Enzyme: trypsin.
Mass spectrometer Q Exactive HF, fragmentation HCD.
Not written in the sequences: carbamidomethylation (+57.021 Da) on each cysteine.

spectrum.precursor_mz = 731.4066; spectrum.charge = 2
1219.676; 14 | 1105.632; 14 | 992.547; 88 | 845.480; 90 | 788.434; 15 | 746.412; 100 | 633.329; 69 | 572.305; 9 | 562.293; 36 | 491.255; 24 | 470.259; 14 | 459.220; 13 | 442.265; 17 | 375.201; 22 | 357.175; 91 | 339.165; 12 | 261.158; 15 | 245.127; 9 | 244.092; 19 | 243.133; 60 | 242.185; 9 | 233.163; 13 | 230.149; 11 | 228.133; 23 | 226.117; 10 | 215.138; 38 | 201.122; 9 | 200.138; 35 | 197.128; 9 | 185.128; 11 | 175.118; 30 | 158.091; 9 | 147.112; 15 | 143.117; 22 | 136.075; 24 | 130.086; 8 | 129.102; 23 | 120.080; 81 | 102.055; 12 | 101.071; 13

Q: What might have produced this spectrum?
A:
  LENLFVLAASQTR | 0.99

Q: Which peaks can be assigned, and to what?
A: y7 (746.412); b3 (357.175); y8 (845.480); y9 (992.547); imm. F (120.080); y6 (633.329); b2 (243.133); a2 (215.138); y5 (562.293); internal NL-CO (200.138); y1 (175.118); y4 (491.255); internal NL (228.133); internal NLF (375.201); internal EN (244.092); a4 (442.265); internal LF (261.158); y11 (1219.676); y10 (1105.632); b4 (470.259); internal LF-CO (233.163); imm. Q (101.071); imm. E (102.055); b3-H2O (339.165); internal LA (185.128); y1-NH3 (158.091)

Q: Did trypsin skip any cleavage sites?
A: None were missed.

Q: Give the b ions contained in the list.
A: b2, b3 and b4.